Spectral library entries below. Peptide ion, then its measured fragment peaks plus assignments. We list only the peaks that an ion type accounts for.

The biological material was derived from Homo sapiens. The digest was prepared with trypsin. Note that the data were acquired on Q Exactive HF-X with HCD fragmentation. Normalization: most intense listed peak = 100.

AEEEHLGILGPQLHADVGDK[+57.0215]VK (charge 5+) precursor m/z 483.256
101.071	9	immonium Q
102.055	43	immonium E
110.071	19	immonium H
127.087	13	internal GP-CO
129.102	17	y1-H2O
143.117	13	internal LG-CO
147.112	15	y1
155.081	36	internal GP
171.112	12	internal LG
173.092	81	a2
201.087	35	b2
226.118	23	internal PQ
246.180	13	y2
251.149	8	internal HL
267.106	11	internal EH
283.139	10	internal GPQ
396.221	9	internal LGPQ
431.296	9	y3
437.212	9	internal EHLG
455.248	31	y12+++
457.240	9	internal VGDK[+57.0215]
474.253	11	y13+++
509.232	9	internal EEHL
513.272	16	y9++
546.323	12	y4
569.816	14	y10++
603.344	25	y5
624.834	10	y11-H2O++
625.332	23	y11-NH3++
661.323	16	b19+++
682.373	60	y12++
702.401	14	y6
710.882	100	y13++
766.331	11	b7
767.419	21	y14++
817.428	15	y7
888.475	20	y8
992.504	8	b9
1025.532	21	y9
Confidence: 90%